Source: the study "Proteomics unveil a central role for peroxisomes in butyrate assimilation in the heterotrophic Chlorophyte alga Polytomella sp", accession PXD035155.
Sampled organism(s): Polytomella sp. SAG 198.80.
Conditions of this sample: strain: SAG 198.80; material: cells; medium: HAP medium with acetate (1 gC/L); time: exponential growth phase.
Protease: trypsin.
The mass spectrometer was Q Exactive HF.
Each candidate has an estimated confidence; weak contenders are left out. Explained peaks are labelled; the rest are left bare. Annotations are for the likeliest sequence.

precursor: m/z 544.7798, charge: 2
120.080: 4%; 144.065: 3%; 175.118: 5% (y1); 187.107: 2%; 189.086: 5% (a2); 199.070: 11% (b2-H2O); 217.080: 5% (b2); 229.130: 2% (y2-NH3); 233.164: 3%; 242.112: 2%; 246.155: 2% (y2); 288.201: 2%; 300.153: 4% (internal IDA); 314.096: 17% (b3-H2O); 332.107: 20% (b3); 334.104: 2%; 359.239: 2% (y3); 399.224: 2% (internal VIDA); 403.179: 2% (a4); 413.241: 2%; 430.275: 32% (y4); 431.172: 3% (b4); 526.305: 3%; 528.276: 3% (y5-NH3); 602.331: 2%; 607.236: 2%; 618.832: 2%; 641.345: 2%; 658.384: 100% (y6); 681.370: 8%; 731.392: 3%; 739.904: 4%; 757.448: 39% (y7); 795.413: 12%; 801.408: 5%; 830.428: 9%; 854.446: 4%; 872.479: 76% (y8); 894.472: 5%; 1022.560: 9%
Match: DTDVIDAIAR
Estimated probability: 0.99
Mods: none
Theoretical neutral mass: 1087.5510 Da
Precursor error: -5.4 ppm
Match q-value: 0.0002
From protein: NADH dehydrogenase [ubiquinone] flavoprotein 1, mitochondrial (PPAR00522_LOCUS14001, A0A7S0V3A3)
Precursor neutral mass: 1087.545 Da